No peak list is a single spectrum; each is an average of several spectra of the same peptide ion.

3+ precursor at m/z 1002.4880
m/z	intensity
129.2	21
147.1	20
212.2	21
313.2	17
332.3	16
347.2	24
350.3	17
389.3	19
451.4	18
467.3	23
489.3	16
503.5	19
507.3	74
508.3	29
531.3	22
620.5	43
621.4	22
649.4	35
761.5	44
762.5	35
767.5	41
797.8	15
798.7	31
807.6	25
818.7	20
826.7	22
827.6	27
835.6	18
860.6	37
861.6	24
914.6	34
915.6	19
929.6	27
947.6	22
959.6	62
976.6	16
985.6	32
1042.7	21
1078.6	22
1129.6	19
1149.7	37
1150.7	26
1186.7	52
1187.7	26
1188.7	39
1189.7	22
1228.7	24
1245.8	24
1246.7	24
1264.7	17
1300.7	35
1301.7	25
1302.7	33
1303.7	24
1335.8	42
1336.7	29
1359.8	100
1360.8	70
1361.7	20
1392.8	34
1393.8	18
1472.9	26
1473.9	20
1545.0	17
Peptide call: LVHTGPGVVSMAN[Deamidated]AGPNTN[Deamidated]GSQFFIC[Carbamidomethyl]TVK [85%] or LVHTGPGVVSMAN[Deamidated]AGPN[Deamidated]TNGSQFFIC[Carbamidomethyl]TVK [15%]
Same sequence; the site is what is uncertain.
PTMs: deamidation on N13, deamidation on N19 and carbamidomethylation on C26
Bond coverage: 20 of 28
Stretches of unproven order: L1-H3, G5-V8, P16-T18, T27-V28
Identified fragments (first sequence):
129.2	21	y1-H2O
147.1	20	y1
212.2	21	unknown
313.2	17	unknown
332.3	16	unknown
347.2	24	y3
350.3	17	b3
389.3	19	unknown
451.4	18	b4
467.3	23	unknown
489.3	16	y4-H2O
503.5	19	unknown
507.3	74	y4
508.3	29	unknown
531.3	22	unknown
620.5	43	y5
621.4	22	y5 iso1
649.4	35	unknown
761.5	44	b8
762.5	35	unknown
767.5	41	y6
797.8	15	unknown
798.7	31	y14-H2O^2
807.6	25	y14^2
818.7	20	unknown
826.7	22	unknown
827.6	27	unknown
835.6	18	unknown
860.6	37	b9
861.6	24	b9 iso1
914.6	34	y7
915.6	19	y7 iso1
929.6	27	unknown
947.6	22	b10
959.6	62	unknown
976.6	16	unknown
985.6	32	unknown
1042.7	21	y8
1078.6	22	b11
1129.6	19	y9
1149.7	37	b12
1150.7	26	b12 iso1
1186.7	52	y10
1187.7	26	y10 iso1
1188.7	39	unknown
1189.7	22	unknown
1228.7	24	unknown
1245.8	24	unknown
1246.7	24	unknown
1264.7	17	b13
1300.7	35	unknown
1301.7	25	y11
1302.7	33	unknown
1303.7	24	unknown
1335.8	42	b14
1336.7	29	b14 iso1
1359.8	100	unknown
1360.8	70	unknown
1361.7	20	unknown
1392.8	34	b15
1393.8	18	b15 iso1
1472.9	26	b16-NH3
1473.9	20	b16-NH3 iso1
1545.0	17	unknown

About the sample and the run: Species of origin: Zea mays. Ions fragmented via HCD. Fragment m/z values are accurate only to about 0.5.